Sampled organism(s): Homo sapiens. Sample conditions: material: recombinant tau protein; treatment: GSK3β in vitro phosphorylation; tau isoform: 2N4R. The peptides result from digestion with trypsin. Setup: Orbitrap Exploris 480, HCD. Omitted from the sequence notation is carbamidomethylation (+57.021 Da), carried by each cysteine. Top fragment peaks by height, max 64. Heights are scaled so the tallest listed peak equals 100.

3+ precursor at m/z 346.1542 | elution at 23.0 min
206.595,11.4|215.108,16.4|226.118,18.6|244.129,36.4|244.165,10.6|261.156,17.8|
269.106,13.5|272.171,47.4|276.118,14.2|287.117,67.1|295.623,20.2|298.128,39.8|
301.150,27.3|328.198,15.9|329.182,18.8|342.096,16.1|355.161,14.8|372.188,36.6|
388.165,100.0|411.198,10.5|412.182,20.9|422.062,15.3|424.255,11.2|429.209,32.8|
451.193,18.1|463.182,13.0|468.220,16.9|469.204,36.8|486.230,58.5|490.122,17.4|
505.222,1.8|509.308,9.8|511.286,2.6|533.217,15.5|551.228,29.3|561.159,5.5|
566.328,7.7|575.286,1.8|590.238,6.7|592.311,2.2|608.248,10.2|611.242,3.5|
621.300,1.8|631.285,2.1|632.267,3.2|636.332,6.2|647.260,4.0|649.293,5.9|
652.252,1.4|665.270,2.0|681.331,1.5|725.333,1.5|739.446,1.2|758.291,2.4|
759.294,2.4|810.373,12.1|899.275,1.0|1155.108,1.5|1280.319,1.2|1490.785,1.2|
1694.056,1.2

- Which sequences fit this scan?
  KDQGGYTMH
Assignment confidence: secure

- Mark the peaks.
  206.595 [b4-NH3++], 215.108 [b4++], 226.118 [b2-H2O], 244.129 [b2], 269.106 [y2-H2O], 276.118 [y4++], 287.117 [y2], 295.623 [y5-H2O++], 355.161 [b3-NH3], 372.188 [b3], 388.165 [y3], 411.198 [b4-H2O], 412.182 [b4-NH3], 429.209 [b4], 468.220 [b5-H2O], 469.204 [b5-NH3], 486.230 [b5], 533.217 [y4-H2O], 551.228 [y4], 590.238 [y5-H2O], 608.248 [y5], 621.300 [a6], 631.285 [b6-H2O], 632.267 [b6-NH3], 647.260 [y6-H2O], 649.293 [b6], 665.270 [y6]

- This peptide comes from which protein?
  Microtubule-associated protein tau (MAPT, P10636), residues 24 to 32.